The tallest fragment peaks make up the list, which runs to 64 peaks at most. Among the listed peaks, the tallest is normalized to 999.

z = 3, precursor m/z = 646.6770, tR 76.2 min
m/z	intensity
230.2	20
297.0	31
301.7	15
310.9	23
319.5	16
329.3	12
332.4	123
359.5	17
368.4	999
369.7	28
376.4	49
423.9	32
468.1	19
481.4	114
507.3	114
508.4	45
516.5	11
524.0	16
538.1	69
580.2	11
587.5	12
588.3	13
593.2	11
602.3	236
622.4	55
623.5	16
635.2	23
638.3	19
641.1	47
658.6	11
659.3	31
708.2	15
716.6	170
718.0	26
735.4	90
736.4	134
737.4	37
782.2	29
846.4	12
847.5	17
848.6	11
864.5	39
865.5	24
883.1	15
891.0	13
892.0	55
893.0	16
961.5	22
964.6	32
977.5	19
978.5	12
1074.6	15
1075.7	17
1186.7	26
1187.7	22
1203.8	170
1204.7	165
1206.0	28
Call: (+229.16)-RFSDPEIQNDMK(+229.16) (prob. 0.99)
Monoisotopic mass: 1937.0082 Da | Error: +0.5 ppm | Matched intensity: 71% | Cleavages seen: 8 of 11 | Residues the ladder does not order: R1-S3, P5-E6
Peaks accounted for: 376.4 -> y1, 507.3 -> y2, 622.4 -> y3, 736.4 -> y4, 864.5 -> y5, 1203.8 -> y8, 310.9 -> b3^2, 735.4 -> b4, 368.4 -> b4^2, 961.5 -> b6, 481.4 -> b6^2, 1074.6 -> b7, 538.1 -> b7^2, 716.6 -> b10^2, 782.2 -> b11^2, 602.3 -> y8^2 or b8^2, 508.4 -> y2 isotope, 623.5 -> y3 isotope, 737.4 -> y4 isotope, 865.5 -> y5 isotope

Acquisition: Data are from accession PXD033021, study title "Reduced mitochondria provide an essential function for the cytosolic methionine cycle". The material is from Paratrimastix pyriformis. Sample details: material: cells; tmt channels: differential centrifugation subcellular fractions (LOPIT). The proteins had been digested by trypsin. Note that the data were acquired on Orbitrap Fusion with CID fragmentation. Fragment m/z values are accurate only to about 0.5.